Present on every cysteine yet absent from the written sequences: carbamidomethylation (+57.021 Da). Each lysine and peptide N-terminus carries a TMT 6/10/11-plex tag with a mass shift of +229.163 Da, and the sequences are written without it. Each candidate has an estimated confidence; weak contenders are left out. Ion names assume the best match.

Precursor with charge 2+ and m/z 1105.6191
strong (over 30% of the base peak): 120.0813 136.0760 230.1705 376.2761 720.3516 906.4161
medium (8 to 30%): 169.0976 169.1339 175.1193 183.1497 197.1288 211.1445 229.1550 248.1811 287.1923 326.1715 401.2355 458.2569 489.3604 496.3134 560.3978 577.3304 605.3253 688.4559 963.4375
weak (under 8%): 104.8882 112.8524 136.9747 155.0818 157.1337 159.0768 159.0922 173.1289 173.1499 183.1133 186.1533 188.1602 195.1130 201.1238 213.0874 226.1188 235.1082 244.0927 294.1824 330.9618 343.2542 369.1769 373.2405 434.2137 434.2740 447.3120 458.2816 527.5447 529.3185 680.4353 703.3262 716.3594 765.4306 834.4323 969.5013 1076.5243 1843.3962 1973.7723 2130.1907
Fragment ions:
120.0813,F immonium
136.0760,Y immonium
230.1705,cleaved tag
235.1082,int YA
244.0927,int ADG
287.1923,b1
373.2405,a2
376.2761,y1
401.2355,b2
458.2569,b3
489.3604,y2
560.3978,y3
577.3304,a4
605.3253,b4
688.4559,y4
703.3262,b5-NH3
720.3516,b5
906.4161,b7
963.4375,b8
1076.5243,b9
Proposed peptide: GNGFDADGLYALVQALK
Estimated probability: 99%
Formula: C95[13C]8H162N22[15N]2O29; Precursor error: +4.0 ppm; Bond coverage: 12 of 16; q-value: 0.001; Observed mass: 2209.224 Da

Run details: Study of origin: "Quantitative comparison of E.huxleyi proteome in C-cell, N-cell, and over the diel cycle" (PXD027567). The sample material stems from Emiliania huxleyi. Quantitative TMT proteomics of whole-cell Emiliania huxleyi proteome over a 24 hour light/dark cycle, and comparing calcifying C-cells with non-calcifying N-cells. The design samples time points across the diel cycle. The proteins were cleaved with trypsin. The spectra come from Q Exactive HF, and fragmentation was by HCD.